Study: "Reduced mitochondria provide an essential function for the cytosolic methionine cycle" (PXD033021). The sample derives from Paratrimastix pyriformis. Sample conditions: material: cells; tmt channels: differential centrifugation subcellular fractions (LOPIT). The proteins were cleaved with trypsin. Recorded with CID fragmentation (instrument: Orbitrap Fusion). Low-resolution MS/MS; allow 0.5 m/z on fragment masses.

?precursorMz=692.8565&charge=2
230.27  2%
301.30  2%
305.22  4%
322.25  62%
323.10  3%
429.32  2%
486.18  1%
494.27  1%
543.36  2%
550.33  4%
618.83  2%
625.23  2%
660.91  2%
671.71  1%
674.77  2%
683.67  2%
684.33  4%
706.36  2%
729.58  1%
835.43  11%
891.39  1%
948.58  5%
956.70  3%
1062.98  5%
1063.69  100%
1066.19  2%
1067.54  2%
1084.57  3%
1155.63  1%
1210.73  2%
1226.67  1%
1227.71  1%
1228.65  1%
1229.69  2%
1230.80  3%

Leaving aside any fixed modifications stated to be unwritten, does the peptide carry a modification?
Yep: a TMT 6/10/11-plex tag on the N-terminus.

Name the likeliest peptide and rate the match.
1. [+229.1629]-AQGGYEIDFR, probability 99%

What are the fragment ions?
322.25: y2, 550.33: y4, 956.70: y8, 1084.57: y9, 301.30: b1, 429.32: b2, 543.36: b4, 706.36: b5, 835.43: b6, 948.58: b7, 1063.69: b8, 1210.73: b9, 305.22: y2-NH3